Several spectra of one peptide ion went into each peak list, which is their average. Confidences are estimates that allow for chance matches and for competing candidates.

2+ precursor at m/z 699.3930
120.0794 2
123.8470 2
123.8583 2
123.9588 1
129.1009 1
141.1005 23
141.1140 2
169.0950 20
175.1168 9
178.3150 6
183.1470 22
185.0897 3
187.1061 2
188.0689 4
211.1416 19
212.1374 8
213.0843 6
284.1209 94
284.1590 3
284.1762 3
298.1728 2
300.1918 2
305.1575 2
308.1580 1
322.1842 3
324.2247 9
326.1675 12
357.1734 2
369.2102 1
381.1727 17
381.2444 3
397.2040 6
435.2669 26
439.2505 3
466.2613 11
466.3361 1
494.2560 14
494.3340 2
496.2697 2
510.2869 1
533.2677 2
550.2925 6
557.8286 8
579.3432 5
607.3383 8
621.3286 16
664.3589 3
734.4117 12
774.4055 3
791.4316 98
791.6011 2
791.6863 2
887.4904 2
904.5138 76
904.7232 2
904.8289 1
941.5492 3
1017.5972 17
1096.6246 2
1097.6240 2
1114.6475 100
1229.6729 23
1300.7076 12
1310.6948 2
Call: PADPILGLADLFR - high
Mods: none
Bonds covered: 12 of 12
From protein: Aspartate aminotransferase (aspC, P00509)
Protein's organism: Escherichia coli
Order not shown by the fragments: none
Marked peaks:
120.0794 2 (imm. F)
123.8470 2 (?)
123.8583 2 (?)
123.9588 1 (?)
129.1009 1 (?)
141.1005 23 (a_2)
141.1140 2 (?)
169.0950 20 (b_2)
175.1168 9 (y_1)
178.3150 6 (?)
183.1470 22 (int. PI-CO)
185.0897 3 (int. DP-CO)
187.1061 2 (?)
188.0689 4 (?)
211.1416 19 (int. PI)
212.1374 8 (?)
213.0843 6 (int. DP)
284.1209 94 (b_3)
284.1590 3 (?)
284.1762 3 (?)
298.1728 2 (?)
300.1918 2 (?)
305.1575 2 (y_2-NH3)
308.1580 1 (?)
322.1842 3 (y_2)
324.2247 9 (int. PIL)
326.1675 12 (int. DPI)
357.1734 2 (int. GLAD)
369.2102 1 (?)
381.1727 17 (b_4)
381.2444 3 (int. PILG)
397.2040 6 (int. ADPI)
435.2669 26 (y_3)
439.2505 3 (int. DPIL)
466.2613 11 (a_5)
466.3361 1 (?)
494.2560 14 (b_5)
494.3340 2 (int. PILGL)
496.2697 2 (?)
510.2869 1 (?)
533.2677 2 (y_4-NH3)
550.2925 6 (y_4)
557.8286 8 (y_10++)
579.3432 5 (a_6)
607.3383 8 (b_6)
621.3286 16 (y_5)
664.3589 3 (b_7)
734.4117 12 (y_6)
774.4055 3 (y_7-NH3)
791.4316 98 (y_7)
791.6011 2 (?)
791.6863 2 (?)
887.4904 2 (y_8-NH3)
904.5138 76 (y_8)
904.7232 2 (?)
904.8289 1 (?)
941.5492 3 (?)
1017.5972 17 (y_9)
1096.6246 2 (?)
1097.6240 2 (y_10-NH3)
1114.6475 100 (y_10)
1229.6729 23 (y_11)
1300.7076 12 (y_12)
1310.6948 2 (?)

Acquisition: Taxonomy: Escherichia coli. Acquired with HCD fragmentation.